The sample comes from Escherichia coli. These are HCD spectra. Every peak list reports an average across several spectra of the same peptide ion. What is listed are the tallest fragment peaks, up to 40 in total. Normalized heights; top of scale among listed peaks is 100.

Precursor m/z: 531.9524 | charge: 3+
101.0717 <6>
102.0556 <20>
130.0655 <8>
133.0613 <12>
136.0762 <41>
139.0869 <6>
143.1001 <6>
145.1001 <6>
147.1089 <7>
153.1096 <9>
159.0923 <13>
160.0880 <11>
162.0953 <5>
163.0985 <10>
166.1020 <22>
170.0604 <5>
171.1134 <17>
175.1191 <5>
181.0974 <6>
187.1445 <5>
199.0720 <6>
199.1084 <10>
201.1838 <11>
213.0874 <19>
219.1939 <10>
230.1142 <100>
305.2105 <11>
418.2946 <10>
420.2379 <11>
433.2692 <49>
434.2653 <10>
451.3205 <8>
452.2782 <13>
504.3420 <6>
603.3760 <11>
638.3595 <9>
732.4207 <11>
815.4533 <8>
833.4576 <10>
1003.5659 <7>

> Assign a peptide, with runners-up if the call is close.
{"(+304.21)-QVAETIGYPTPN": "confident"}

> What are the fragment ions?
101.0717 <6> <Imm-Q>
102.0556 <20> <Imm-E>
130.0655 <8> <n/a>
133.0613 <12> <y1>
136.0762 <41> <Imm-Y>
139.0869 <6> <n/a>
143.1001 <6> <n/a>
145.1001 <6> <n/a>
147.1089 <7> <n/a>
153.1096 <9> <n/a>
159.0923 <13> <n/a>
160.0880 <11> <n/a>
162.0953 <5> <n/a>
163.0985 <10> <n/a>
166.1020 <22> <n/a>
170.0604 <5> <n/a>
171.1134 <17> <int(VA)>
175.1191 <5> <n/a>
181.0974 <6> <int(PT-H2O)>
187.1445 <5> <n/a>
199.0720 <6> <n/a>
199.1084 <10> <int(PT)>
201.1838 <11> <n/a>
213.0874 <19> <y2-NH3>
219.1939 <10> <n/a>
230.1142 <100> <y2>
305.2105 <11> <whole tag>
418.2946 <10> <n/a>
420.2379 <11> <n/a>
433.2692 <49> <b1>
434.2653 <10> <b1 M+1>
451.3205 <8> <n/a>
452.2782 <13> <n/a>
504.3420 <6> <a2>
603.3760 <11> <b3>
638.3595 <9> <n/a>
732.4207 <11> <b4>
815.4533 <8> <b5-H2O>
833.4576 <10> <b5>
1003.5659 <7> <b7>